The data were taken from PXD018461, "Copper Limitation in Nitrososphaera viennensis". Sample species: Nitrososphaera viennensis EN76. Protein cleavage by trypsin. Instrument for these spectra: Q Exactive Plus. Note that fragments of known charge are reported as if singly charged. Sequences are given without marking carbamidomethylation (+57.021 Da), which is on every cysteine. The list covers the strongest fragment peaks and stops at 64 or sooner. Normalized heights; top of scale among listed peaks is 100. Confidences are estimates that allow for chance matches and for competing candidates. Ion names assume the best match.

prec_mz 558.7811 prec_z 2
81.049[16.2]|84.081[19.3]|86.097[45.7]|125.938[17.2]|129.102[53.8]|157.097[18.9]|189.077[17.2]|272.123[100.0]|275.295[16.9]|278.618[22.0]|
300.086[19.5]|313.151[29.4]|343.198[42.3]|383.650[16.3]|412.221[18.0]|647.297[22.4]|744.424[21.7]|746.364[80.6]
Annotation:
647.30 → y5
746.36 → y6 +V
157.10 → b2 +VG
272.12 → b3 +D
129.10 → a2
86.10 → L/I immonium
Peptide matches: {"VGDVVELDDR": "highly likely, 90%"}
Molecular formula: C46H77N13O19
Bonds covered: 4 of 9
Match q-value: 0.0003
Protein: Peptidyl-prolyl cis-trans isomerase (NVIE_012080, A0A060HPH9)
Position in protein: 99-108
Taxon: Nitrososphaera viennensis
Observed mass: 1115.548 Da